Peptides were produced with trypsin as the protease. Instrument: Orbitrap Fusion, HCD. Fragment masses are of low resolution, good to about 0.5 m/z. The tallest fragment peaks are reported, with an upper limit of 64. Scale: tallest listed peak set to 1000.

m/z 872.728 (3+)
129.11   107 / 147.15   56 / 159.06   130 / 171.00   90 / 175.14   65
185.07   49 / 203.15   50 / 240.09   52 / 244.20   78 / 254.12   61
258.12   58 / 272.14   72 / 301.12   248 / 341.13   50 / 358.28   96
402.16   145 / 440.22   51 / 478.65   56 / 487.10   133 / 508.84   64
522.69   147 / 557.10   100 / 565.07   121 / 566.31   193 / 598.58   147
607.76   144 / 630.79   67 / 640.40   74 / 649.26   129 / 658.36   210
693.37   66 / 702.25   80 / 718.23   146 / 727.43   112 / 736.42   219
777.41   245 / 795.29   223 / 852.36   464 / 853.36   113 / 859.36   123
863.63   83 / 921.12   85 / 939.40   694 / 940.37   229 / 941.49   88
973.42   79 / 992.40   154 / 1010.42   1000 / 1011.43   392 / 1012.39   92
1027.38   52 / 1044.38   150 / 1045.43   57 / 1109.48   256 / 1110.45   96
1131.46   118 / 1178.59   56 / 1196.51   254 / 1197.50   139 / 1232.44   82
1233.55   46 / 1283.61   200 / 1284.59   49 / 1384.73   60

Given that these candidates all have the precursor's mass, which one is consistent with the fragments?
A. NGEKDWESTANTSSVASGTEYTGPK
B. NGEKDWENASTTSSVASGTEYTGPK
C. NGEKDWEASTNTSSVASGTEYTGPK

Candidate B, NGEKDWENASTTSSVASGTEYTGPK. Count the b and y ions that match: 17 for A, 23 for B and 18 for C.

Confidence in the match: 99%
Peak annotations:
| m/z | ion |
|---|---|
| 147.15 | y1 |
| 244.20 | y2 |
| 301.12 | y3 |
| 402.16 | y4 |
| 795.29 | y7 |
| 852.36 | y8 |
| 939.40 | y9 |
| 1010.42 | y10 |
| 1109.48 | y11 |
| 1196.51 | y12 |
| 598.58 | y12++ |
| 1283.61 | y13 |
| 1384.73 | y14 |
| 859.36 | b7 |
| 973.42 | b8 |
| 487.10 | b8++ |
| 1044.38 | b9 |
| 522.69 | b9++ |
| 1131.46 | b10 |
| 566.31 | b10++ |
| 1232.44 | b11 |
| 129.11 | y1-H2O |
| 777.41 | y7-H2O |
| 992.40 | y10-H2O |
| 1027.38 | b9-NH3 |
| 658.36 | b12-H2O++ |
| 159.06 | immonium W |
| 853.36 | y8 13C |
| 940.37 | y9 13C |
| 1011.43 | y10 13C |
| 1045.43 | b9 13C |
| 1110.45 | y11 13C |
| 1197.50 | y12 13C |
| 1233.55 | b11 13C |
| 1284.59 | y13 13C |